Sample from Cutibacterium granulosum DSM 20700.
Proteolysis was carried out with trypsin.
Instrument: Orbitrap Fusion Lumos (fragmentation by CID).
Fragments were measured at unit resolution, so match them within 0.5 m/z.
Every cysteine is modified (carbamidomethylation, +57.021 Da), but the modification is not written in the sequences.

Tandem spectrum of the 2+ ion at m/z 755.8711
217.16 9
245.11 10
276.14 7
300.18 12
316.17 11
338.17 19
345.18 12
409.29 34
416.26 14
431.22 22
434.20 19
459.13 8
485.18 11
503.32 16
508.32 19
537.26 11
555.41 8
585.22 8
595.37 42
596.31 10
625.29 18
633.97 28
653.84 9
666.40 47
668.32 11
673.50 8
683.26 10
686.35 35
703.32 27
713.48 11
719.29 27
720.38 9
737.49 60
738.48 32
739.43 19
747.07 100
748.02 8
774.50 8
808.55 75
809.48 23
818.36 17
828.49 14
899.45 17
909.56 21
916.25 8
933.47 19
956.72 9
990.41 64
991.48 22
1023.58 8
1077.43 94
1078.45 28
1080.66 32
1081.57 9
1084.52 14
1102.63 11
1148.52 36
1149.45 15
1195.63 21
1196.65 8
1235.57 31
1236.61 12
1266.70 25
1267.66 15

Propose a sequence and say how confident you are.
1) MIADGNTAAASVAYR, 99%

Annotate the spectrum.
338.17 y(2), 409.29 y(3), 508.32 y(4), 595.37 y(5), 666.40 y(6), 737.49 y(7), 808.55 y(8), 909.56 y(9), 1023.58 y(10), 1080.66 y(11), 1195.63 y(12), 1266.70 y(13), 633.97 y(13)²⁺, 245.11 b(2), 316.17 b(3), 431.22 b(4), 703.32 b(7), 774.50 b(8), 1102.63 b(12), 585.22 b(6)-NH3, 686.35 b(7)-NH3, 828.49 b(9)-NH3, 899.45 b(10)-NH3, 1084.52 b(12)-H2O, 217.16 a(2), 747.07 precursor-H2O²⁺, 596.31 y(5) M+1, 738.48 y(7) M+1, 809.48 y(8) M+1, 1081.57 y(11) M+1, 1196.65 y(12) M+1, 1267.66 y(13) M+1

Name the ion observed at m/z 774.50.
The signal at m/z 774.50 is annotated b(8): the first 8 residues (MIADGNTA), charge 1+.

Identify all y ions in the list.
y2, y3, y4, y5, y6, y7, y8, y9, y10, y11, y12 and y13.

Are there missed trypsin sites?
There are none.

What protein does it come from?
Pyruvate-flavodoxin oxidoreductase (L860_08700, A0A9X5R0A4), residues 6 to 20 (not unique: other genes encoding it, 1).